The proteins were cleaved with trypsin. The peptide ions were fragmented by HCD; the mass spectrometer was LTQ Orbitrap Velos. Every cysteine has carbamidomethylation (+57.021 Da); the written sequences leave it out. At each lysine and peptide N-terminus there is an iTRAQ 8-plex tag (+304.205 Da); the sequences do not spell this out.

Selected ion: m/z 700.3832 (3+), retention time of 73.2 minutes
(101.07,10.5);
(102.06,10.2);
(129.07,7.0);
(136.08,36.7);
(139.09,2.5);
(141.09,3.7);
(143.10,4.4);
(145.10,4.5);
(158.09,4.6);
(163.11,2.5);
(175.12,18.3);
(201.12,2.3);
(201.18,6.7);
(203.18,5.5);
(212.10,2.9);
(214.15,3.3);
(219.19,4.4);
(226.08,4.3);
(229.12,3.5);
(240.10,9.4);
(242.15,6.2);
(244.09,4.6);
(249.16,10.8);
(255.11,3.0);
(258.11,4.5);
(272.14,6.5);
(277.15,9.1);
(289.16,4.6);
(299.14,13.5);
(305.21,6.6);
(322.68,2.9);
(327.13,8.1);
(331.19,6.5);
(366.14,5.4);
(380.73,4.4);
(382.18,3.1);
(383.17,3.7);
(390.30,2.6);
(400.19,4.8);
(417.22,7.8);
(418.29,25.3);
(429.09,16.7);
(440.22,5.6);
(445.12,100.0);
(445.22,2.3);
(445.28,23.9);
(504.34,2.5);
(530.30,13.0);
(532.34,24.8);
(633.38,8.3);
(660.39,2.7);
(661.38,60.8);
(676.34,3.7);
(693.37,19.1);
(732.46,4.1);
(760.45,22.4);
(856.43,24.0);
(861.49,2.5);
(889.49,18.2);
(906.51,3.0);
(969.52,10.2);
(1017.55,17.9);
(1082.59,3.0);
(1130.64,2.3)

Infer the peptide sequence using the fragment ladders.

Precursor m/z 700.3832 at 3+ works out to 2098.128 Da neutral mass.

y ions, from the C-terminus, starting at water plus a proton (19.018):
y1 175.12: +156.10 = R
y2 289.16: +114.04 = N
y3 417.22: +128.06 = Q
y4 530.30: +113.08 = L/I
y5 693.37: +163.07 = Y
y6 856.43: +163.06 = Y
y7 969.52: +113.09 = L/I
How far from the last y ion to MH+? 1129.62 = a gap that this step does not resolve

The b ions, taken from the N-terminus, build up from a proton (1.007):
b1 418.29: +417.28 = L/I with the terminal +304.21
b2 532.34: +114.05 = N
b3 661.38: +129.04 = E
b4 760.45: +99.07 = V
b5 889.49: +129.04 = E
b6 1017.55: +128.06 = Q
b7 1130.64: +113.09 = L/I

So the match is LNEVEQLLYYLQNR, and its mass works out to 2098.137 Da. Telling L from I takes more than these masses.

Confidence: secure, 99%
Matched peaks:
m/z 175.12: y1 +R
m/z 289.16: y2 +N
m/z 417.22: y3 +Q
m/z 530.30: y4 +L
m/z 693.37: y5 +Y
m/z 856.43: y6 +Y
m/z 969.52: y7 +L
m/z 418.29: b1 +L
m/z 532.34: b2 +N
m/z 661.38: b3 +E
m/z 760.45: b4 +V
m/z 889.49: b5 +E
m/z 1017.55: b6 +Q
m/z 1130.64: b7 +L
m/z 158.09: y1-NH3
m/z 272.14: y2-NH3
m/z 400.19: y3-NH3
m/z 676.34: y5-NH3
m/z 390.30: a1
m/z 504.34: a2
m/z 633.38: a3
m/z 732.46: a4
m/z 861.49: a5
m/z 201.12: EV-CO internal
m/z 214.15: QL-CO internal
m/z 226.08: NE-H2O internal
m/z 229.12: EV internal
m/z 240.10: EQ-H2O internal
m/z 242.15: QL internal
m/z 244.09: NE internal
m/z 249.16: LY-CO internal
m/z 258.11: EQ internal
m/z 277.15: LY internal
m/z 299.14: YY-CO internal
m/z 327.13: YY internal
m/z 440.22: LYY internal
m/z 101.07: immonium Q
m/z 102.06: immonium E
m/z 136.08: immonium Y
m/z 305.21: cleaved tag